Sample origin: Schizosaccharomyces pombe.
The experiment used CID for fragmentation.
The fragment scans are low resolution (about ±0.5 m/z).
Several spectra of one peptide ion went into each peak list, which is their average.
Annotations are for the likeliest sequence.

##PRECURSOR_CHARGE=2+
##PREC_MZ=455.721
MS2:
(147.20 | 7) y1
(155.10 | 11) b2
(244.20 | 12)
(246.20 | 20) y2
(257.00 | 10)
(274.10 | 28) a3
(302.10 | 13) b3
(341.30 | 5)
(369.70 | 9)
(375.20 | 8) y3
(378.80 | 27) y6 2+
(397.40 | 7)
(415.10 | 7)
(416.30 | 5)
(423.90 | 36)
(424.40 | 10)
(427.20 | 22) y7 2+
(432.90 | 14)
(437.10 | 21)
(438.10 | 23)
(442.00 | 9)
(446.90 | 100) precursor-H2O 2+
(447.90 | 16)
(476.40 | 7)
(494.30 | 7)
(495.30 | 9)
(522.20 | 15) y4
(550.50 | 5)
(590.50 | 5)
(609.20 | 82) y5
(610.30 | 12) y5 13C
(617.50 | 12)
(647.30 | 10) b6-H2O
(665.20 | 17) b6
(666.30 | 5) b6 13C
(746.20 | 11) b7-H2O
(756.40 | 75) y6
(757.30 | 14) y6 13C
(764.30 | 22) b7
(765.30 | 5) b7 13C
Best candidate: GPFSM[+15.9949]EVK, probability 0.99
Matched intensity: 69%
Cleavages seen: 7 of 7
Protein match: Putative uncharacterized hydrolase C1020.07 (SPCC1020.07, O59760)
Order not fixed by the main ion series: none